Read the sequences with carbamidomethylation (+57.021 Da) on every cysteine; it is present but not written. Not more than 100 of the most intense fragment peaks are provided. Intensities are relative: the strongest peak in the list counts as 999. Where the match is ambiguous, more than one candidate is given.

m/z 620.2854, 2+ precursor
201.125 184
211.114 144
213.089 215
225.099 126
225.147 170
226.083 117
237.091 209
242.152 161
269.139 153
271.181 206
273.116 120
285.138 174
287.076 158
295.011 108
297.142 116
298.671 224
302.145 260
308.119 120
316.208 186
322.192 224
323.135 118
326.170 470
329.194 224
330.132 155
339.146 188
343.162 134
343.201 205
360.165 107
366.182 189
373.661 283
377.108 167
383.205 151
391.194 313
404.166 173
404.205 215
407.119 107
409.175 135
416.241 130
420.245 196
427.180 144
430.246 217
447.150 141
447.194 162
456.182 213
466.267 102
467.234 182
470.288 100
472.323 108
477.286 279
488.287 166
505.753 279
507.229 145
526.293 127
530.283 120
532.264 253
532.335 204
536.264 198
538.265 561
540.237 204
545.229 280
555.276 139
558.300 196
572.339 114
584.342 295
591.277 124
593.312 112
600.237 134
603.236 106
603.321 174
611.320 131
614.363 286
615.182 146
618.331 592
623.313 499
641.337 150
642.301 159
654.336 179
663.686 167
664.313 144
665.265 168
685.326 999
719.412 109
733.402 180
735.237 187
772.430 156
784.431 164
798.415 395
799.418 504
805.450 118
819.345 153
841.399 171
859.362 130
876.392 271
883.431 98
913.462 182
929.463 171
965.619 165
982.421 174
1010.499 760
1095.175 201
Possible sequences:
* DNPDIFFTDR (98%)
Elemental formula: C55H78N14O19
Theoretical neutral mass: 1238.5568 Da
Error: -0.4 ppm
Explained intensity: 17%
Cleavages seen: 5 of 9
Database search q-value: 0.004
Observed mass: 1238.556 Da
Explained peaks:
mz,ion
685.326,y5
1010.499,y8
538.265,y4
798.415,y6
391.194,y3
505.753,y8^2
343.162,y5^2
273.116,y2-NH3

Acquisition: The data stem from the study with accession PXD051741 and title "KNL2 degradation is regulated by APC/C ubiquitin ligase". organism=Arabidopsis thaliana. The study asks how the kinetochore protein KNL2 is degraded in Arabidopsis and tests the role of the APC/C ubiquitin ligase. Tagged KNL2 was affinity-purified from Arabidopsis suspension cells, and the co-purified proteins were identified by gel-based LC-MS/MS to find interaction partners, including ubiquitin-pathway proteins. Sample details: extract: IgG bead affinity purification, in-gel tryptic digest. Protease used: trypsin. Spectra were acquired on maXis.